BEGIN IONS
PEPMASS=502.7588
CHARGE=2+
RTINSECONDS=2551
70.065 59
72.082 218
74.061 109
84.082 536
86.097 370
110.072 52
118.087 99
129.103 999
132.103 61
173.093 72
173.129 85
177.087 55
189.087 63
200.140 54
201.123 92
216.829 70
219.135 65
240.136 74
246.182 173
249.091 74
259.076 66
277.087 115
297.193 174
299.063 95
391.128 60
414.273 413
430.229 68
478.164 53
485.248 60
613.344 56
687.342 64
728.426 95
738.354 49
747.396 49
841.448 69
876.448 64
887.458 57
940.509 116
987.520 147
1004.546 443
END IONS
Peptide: M(ox)ENSLPAKV (99%)
Error: +2.2 ppm; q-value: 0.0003; Observed mass: 1003.503 Da; Order taken from the database: M1-E2, P6-A7
Fragment ions:
70.065: immonium P
72.082: immonium V
84.082: immonium K-NH3
86.097: immonium L/I
118.087: y1
246.182: y2
249.091: a2
259.076: b2-H2O
277.087: b2
297.193: internal-PAK
391.128: b3
414.273: y4
478.164: b4
728.426: y7

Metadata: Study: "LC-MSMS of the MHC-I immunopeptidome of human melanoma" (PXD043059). The sample was prepared from Homo sapiens. The sample: extract: MHC class I immunoprecipitated peptides. Undigested sample; no protease applied. Measurements were performed with orbitrap as the instrument.